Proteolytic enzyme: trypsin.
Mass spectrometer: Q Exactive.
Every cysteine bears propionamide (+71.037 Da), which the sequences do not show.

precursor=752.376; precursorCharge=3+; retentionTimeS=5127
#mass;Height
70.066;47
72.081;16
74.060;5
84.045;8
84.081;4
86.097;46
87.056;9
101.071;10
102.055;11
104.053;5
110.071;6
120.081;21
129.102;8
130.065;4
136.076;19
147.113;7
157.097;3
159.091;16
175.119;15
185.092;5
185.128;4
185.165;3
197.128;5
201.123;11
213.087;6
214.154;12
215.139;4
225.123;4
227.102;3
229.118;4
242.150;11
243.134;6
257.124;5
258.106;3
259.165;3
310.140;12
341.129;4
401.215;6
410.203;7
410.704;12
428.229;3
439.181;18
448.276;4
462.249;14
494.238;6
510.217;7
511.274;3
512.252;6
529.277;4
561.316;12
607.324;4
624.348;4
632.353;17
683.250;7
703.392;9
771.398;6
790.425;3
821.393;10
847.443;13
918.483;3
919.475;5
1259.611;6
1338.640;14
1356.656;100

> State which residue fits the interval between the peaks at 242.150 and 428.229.
That is a gap of 186.079, so it matches tryptophan (W) (residue mass 186.079).

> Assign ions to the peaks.
immonium P = 70.066, immonium V = 72.081, immonium T = 74.060, immonium E-H2O = 84.045, immonium L/I = 86.097, a1 = 101.071, immonium E = 102.055, immonium W = 159.091, y1 = 175.119, int(PD-CO) = 185.092, int(TL-H2O) = 197.128, int(PD) = 213.087, a2 = 214.154, int(TL) = 215.139, b2-NH3 = 225.123, b2 = 242.150, int(LE) = 243.134, int(PPD) = 310.140, int(IWT) = 401.215, b3 = 428.229, int(PPDE) = 439.181, y3 = 462.249, int(PPDEA) = 510.217, b4-NH3 = 512.252, b4 = 529.277, y4 = 561.316, b5-H2O = 624.348, y5 = 632.353, y6 = 703.392, b6 = 771.398, y7 = 790.425, y8 = 847.443, y9 = 918.483, y12 = 1259.611, y13-H2O = 1338.640, y13 = 1356.656

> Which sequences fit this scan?
QIWTLEQPPDEAGSAAVCLR
Probability: 0.99

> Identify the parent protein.
Fascin (FSCN1, Q16658), residues 44 to 63.

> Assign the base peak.
m/z 1356.656 is y13: the last 13 residues (PPDEAGSAAVCLR), charge 1+.